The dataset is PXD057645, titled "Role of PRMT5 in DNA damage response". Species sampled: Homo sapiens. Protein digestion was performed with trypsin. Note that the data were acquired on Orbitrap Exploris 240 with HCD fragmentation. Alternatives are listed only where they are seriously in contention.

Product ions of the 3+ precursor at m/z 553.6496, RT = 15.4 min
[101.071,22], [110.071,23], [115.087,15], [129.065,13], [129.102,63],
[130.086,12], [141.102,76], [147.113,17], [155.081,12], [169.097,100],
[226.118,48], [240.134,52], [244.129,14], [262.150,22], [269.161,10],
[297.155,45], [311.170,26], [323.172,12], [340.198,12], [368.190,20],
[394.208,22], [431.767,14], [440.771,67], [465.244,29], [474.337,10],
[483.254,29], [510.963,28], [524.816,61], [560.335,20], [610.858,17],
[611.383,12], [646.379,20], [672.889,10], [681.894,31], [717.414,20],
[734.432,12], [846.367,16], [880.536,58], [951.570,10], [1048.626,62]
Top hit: GAPAAATAPAPTAHKAKK, 99%
Mods: none | Calculated mass: 1657.9264 Da | Precursor mass error: +0.4 ppm | Intensity explained: 87% | Taxon: Homo sapiens | Observed mass: 1657.927 Da | Residues the ladder does not order: G1-A2, P11-H14, K15-K17
Ion assignments:
ion	m/z
y1	147.113
y4	474.337
y8	880.536
y8++	440.771
y9	951.570
y10	1048.626
y10++	524.816
y11++	560.335
y12++	610.858
y13++	646.379
y14++	681.894
y15++	717.414
y16+++	510.963
b2	129.065
b3	226.118
b4	297.155
b5	368.190
y1-H2O	129.102
y1-NH3	130.086
y8-H2O++	431.767
y14-H2O++	672.889
a2	101.071
a4	269.161
a5	340.198
internal AP-CO	141.102
internal AP	169.097
internal APA	240.134
internal AAT	244.129
internal APAA	311.170
internal PAAATA	483.254
imm(H)	110.071